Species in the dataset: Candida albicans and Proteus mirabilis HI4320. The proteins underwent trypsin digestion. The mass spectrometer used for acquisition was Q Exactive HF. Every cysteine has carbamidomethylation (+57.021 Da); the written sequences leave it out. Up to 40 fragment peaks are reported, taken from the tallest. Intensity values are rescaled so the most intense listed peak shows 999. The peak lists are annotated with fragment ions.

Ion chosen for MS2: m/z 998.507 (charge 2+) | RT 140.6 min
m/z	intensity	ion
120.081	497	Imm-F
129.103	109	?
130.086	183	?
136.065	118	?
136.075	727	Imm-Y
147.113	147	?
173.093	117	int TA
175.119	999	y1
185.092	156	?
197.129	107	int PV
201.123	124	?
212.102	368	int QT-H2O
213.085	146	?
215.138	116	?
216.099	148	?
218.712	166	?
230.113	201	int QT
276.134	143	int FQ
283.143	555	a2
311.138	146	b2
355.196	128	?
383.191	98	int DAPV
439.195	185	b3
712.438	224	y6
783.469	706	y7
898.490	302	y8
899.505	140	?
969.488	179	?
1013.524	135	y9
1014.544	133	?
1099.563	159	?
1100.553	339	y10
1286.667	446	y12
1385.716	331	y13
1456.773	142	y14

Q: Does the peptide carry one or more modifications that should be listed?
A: Yes, modified as follows: deamidation on N10.

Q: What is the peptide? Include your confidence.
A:
1. YFQTAVSVSN[Deamidated]DAPVLLDR (99%)

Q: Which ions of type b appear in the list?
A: b2 and b3.

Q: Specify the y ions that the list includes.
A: y1, y6, y7, y8, y9, y10, y12, y13 and y14.

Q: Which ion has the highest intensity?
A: m/z 175.119, ion y1, the last residue (R), charge 1+.

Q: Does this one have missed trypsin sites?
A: Zero missed sites.